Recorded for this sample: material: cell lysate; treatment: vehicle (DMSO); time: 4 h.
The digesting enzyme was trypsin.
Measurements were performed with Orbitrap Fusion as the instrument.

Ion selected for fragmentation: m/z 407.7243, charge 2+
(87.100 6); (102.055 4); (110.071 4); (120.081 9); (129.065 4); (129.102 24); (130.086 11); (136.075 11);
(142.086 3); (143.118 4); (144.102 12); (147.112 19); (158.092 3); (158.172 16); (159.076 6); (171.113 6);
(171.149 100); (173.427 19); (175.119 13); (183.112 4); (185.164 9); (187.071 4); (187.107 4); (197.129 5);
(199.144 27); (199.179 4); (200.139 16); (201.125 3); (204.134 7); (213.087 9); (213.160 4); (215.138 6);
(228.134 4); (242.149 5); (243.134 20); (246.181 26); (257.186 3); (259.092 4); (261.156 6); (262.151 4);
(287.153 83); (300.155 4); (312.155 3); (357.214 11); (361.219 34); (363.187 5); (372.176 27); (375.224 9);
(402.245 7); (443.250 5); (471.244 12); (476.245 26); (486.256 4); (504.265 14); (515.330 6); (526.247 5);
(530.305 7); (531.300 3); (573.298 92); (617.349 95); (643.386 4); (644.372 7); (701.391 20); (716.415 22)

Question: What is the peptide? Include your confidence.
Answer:
#1 AGLPDVSR: 99%

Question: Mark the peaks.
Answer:
- b2, 129.065
- y1-NH3, 158.092
- y1, 175.119
- b3, 242.149
- y2, 262.151
- y5 2+, 287.153
- int. PDV, 312.155
- y3, 361.219
- y4, 476.245
- y5, 573.298